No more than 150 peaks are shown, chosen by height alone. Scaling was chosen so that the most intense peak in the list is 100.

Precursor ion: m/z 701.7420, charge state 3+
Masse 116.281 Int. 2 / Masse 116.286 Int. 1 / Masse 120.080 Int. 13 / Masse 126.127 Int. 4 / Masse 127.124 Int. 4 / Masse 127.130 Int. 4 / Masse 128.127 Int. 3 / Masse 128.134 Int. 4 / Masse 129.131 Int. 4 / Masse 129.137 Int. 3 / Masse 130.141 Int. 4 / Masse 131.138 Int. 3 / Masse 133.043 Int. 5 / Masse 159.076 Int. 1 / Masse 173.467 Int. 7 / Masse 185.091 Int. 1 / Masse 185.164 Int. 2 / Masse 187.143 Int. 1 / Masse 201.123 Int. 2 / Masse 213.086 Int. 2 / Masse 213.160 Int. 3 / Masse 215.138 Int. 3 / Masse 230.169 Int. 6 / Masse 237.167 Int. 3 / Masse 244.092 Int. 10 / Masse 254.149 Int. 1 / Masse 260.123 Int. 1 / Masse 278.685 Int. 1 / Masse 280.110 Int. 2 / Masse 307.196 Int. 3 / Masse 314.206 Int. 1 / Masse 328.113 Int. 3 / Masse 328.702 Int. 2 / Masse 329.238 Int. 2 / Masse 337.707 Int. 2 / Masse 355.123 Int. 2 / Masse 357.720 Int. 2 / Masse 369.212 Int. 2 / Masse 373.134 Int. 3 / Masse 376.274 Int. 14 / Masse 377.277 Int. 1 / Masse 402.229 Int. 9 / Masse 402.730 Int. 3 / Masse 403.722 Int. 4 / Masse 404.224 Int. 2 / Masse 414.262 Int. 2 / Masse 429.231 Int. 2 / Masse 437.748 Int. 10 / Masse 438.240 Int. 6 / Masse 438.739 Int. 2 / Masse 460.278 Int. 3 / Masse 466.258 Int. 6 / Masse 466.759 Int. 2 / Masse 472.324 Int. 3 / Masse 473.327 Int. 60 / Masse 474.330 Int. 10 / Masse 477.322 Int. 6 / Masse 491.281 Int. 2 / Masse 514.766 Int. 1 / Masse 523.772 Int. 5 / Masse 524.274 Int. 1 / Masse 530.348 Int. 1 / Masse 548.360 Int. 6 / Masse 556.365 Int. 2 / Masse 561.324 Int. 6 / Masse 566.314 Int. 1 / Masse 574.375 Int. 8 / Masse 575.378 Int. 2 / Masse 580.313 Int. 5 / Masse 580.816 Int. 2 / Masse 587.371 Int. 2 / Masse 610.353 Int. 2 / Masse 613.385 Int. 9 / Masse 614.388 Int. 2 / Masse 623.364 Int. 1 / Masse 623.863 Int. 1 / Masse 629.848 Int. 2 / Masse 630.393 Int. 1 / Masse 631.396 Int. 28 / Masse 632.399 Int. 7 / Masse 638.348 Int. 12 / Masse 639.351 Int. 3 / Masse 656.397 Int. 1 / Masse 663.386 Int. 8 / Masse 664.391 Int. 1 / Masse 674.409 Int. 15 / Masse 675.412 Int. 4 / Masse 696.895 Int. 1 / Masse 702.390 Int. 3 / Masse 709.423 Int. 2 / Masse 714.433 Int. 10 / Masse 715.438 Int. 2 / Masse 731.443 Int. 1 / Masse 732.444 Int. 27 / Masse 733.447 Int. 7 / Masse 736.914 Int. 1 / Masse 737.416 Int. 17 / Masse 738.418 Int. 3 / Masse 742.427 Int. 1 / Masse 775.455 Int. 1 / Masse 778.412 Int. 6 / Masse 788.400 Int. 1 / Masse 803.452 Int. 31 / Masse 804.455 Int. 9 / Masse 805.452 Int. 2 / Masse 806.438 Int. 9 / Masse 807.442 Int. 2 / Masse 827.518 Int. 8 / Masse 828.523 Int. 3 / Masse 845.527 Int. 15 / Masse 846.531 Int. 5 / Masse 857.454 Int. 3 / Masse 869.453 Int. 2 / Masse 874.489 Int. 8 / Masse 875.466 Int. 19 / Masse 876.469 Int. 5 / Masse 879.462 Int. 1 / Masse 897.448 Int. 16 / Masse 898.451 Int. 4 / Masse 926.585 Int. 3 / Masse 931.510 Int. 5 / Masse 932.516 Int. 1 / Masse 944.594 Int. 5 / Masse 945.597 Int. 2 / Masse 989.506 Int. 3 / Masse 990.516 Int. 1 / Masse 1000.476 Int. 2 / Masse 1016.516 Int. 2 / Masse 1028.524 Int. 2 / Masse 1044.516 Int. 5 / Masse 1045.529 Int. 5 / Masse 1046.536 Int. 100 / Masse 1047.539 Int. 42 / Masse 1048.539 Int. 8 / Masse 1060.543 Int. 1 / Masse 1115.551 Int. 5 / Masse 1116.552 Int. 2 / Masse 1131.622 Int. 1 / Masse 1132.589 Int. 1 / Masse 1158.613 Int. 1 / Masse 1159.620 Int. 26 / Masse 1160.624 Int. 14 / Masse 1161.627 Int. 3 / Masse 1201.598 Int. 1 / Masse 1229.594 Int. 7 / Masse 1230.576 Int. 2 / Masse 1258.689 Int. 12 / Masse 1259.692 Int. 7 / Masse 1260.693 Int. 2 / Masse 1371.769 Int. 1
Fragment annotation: 376.274 = y1 +K(+229.16); 473.327 = y2 +P; 237.167 = y2 2+; 574.375 = y3 +T; 631.396 = y4 +G; 732.444 = y5 +T; 845.527 = y6 +L; 944.594 = y7 +V; 329.238 = b1 +(+229.16)-V; 460.278 = b2 +M; 561.324 = b3 +T; 674.409 = b4 +L; 803.452 = b5 +E; 874.489 = b6 +A; 931.510 = b7 +G; 1046.536 = b8 +D; 1159.620 = b9 +I; 1258.689 = b10 +V; 1371.769 = b11 +L; 556.365 = y3-H2O; 278.685 = y3-H2O 2+; 613.385 = y4-H2O; 307.196 = y4-H2O 2+; 714.433 = y5-H2O; 357.720 = y5-H2O 2+; 827.518 = y6-H2O; 414.262 = y6-H2O 2+; 926.585 = y7-H2O; 656.397 = b4-H2O; 1028.524 = b8-H2O; 775.455 = a5; 1131.622 = a9; 159.076 = int(TG); 185.164 = int(IV-CO); 187.143 = int(TL-CO); 213.160 = int(IV); 215.138 = int(TL); 244.092 = int(AGD); 260.123 = int(TGT); 314.206 = int(VLT); 373.134 = int(EAGD); 230.169 = intact tag; 126.127 = tag reporter; 127.124 = tag reporter; 127.130 = tag reporter; 128.127 = tag reporter; 128.134 = tag reporter; 129.131 = tag reporter; 129.137 = tag reporter; 130.141 = tag reporter; 131.138 = tag reporter; 377.277 = y1 isotope; 474.330 = y2 isotope; 575.378 = y3 isotope; 614.388 = y4-H2O isotope; 632.399 = y4 isotope; 675.412 = b4 isotope; 715.438 = y5-H2O isotope; 733.447 = y5 isotope; 804.455 = b5 isotope; 805.452 = b5 2nd isotope; 828.523 = y6-H2O isotope; 846.531 = y6 isotope; 932.516 = b7 isotope; 945.597 = y7 isotope; 1047.539 = b8 isotope; 1048.539 = b8 2nd isotope; 1160.624 = b9 isotope; 1161.627 = b9 2nd isotope; 1259.692 = b10 isotope; 1260.693 = b10 2nd isotope
Plausible peptides:
* (+229.16)-VMTLEAGDIVLTGTPK(+229.16) 0.99
Modifications: a TMT 6/10/11-plex tag on the N-terminus and a TMT 6/10/11-plex tag on K16
Chemical formula: C88[13C]8H165N19[15N]2O28S
Calculated monoisotopic mass: 2102.2063 Da
Error: -1.0 ppm
Matched intensity: 67%
Bond coverage: 15 of 15
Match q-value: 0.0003
Protein match: Fumarylacetoacetase-like C-terminal domain-containing protein (CTHT_0056680, G0SCC0)
Residues: 184-199
Taxon: Chaetomium thermophilum
Apparently also in the isolation window: (+229.16)-GFGFVC(+57.02)FANPDDATK(+229.16)/3 at m/z 702.02, with 477.322 = y2; 491.281 = b3; 548.360 = y3; 638.348 = b4; 663.386 = y4; 737.416 = b5; 778.412 = y5; 875.466 = y6; 897.448 = b6; 989.506 = y7; 1044.516 = b7; 1060.543 = y8; 1115.551 = b8; 1229.594 = b9

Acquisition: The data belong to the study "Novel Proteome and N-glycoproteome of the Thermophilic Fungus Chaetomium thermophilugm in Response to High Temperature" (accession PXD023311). The biological source of the sample is Thermochaetoides thermophila. Recorded for this sample: strain: CGMCC 3.17990; material: mycelium; medium: CCM medium; time: 3 days growth; temperature: 30, 50 and 55 °C mixed in one TMT set; fraction: 8. Protease for the digest: trypsin. Fragment spectra were generated by HCD and measured on Q Exactive Plus.